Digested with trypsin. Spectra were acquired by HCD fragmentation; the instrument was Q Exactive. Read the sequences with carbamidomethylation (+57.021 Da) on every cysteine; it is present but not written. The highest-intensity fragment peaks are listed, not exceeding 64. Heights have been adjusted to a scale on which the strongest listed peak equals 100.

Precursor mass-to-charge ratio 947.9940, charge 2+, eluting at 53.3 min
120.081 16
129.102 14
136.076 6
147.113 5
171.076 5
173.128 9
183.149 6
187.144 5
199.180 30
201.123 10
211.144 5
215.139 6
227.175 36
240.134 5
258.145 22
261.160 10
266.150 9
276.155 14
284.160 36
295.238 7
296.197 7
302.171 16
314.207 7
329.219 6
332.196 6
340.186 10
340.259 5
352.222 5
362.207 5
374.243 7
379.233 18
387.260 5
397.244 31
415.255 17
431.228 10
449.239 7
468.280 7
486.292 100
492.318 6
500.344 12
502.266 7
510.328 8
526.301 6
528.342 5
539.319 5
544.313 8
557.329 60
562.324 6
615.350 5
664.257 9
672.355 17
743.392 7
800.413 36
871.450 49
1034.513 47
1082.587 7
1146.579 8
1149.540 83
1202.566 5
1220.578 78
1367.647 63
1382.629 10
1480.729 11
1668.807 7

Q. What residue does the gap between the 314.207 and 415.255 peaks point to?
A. Measured gap 101.048 versus residue mass 101.048: a match to threonine (T).

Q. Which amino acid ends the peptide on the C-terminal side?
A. It is lysine (K).

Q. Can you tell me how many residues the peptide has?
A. The peptide has 18 residues.

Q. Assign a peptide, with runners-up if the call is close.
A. LLSTLFAN[Deamidated]YAGADAPIEK
Confidence: 99%
Competing matches: none close

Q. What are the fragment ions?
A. 120.081 is Imm-F; 129.102 is y1-18; 136.076 is Imm-Y; 147.113 is y1; 173.128 is int(LS-28); 183.149 is int(PI-28); 187.144 is int(TL-28); 199.180 is a2; 201.123 is int(LS); 211.144 is int(PI); 215.139 is int(TL); 227.175 is b2; 258.145 is y2-18; 261.160 is int(LF); 276.155 is y2; 284.160 is int(LST-18); 296.197 is b3-18; 302.171 is int(LST); 314.207 is b3; 332.196 is int(LFA); 340.186 is int(PIE); 362.207 is int(TLF); 387.260 is a4; 397.244 is b4-18; 415.255 is b4; 449.239 is int(STLF); 468.280 is y4-18; 486.292 is y4; 500.344 is a5; 510.328 is b5-18; 528.342 is b5; 539.319 is y5-18; 557.329 is y5; 672.355 is y6; 743.392 is y7; 800.413 is y8; 871.450 is y9; 1034.513 is y10; 1149.540 is y11; 1202.566 is y12-18; 1220.578 is y12; 1367.647 is y13; 1480.729 is y14; 1668.807 is y16

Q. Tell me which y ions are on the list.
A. y1, y2, y4, y5, y6, y7, y8, y9, y10, y11, y12, y13, y14 and y16.

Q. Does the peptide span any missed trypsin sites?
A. None.